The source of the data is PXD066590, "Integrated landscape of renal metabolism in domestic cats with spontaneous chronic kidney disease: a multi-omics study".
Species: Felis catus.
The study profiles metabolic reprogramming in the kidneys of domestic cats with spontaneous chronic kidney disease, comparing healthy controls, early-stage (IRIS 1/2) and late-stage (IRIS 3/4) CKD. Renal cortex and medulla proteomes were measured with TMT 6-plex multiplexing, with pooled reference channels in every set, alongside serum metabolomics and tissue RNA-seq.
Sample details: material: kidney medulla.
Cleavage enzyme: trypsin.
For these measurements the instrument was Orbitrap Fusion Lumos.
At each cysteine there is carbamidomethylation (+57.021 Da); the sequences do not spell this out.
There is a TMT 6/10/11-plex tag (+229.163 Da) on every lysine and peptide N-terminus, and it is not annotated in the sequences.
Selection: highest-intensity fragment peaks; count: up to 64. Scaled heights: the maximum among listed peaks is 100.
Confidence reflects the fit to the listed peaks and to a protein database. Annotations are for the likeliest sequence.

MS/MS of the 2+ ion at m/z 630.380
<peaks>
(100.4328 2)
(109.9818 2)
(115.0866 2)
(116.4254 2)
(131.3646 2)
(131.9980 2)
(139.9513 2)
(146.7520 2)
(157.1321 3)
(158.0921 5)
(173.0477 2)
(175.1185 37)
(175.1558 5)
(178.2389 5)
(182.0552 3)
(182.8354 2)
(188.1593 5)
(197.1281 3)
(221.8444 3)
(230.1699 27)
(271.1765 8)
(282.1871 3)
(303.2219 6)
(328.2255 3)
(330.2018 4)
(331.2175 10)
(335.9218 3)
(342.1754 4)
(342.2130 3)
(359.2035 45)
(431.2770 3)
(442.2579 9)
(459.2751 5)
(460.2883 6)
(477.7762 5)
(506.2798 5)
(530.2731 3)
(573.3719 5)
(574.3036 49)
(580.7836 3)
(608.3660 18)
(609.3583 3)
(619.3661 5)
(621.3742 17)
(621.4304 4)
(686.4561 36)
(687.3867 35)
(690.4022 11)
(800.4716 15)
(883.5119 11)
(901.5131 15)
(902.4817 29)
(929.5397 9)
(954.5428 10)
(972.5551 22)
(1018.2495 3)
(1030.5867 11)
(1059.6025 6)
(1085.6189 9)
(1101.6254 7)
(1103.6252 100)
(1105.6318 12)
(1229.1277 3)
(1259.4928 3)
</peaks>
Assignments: y1 175.1185, y4 460.2883, y5 573.3719, y6 686.4561, y8 929.5397, b1 331.2175, b2 459.2751, b3 574.3036, b4 687.3867, b5 800.4716, b6 901.5131, b7 972.5551, y1-17 158.0921, y2-17 271.1765, y3-17 342.2130, b6-18 883.5119, b7-18 954.5428, a1 303.2219, a2 431.2770, precursor-18(2+) 621.3742, internal IIT 328.2255, cleaved tag 230.1699
Ranking:
#1 TQDIITAIR: 99%
PTMs: only the fixed ones
Calculated mass: 1258.7448 Da
Matched intensity: 48%
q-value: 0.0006
Precursor neutral mass: 1258.745 Da
Probably co-isolated: FELAPDPSR, 2+, precursor 630.84. Ions: y3 359.2035, b2 506.2798, b3 619.3661, b4 690.4022, b6 902.4817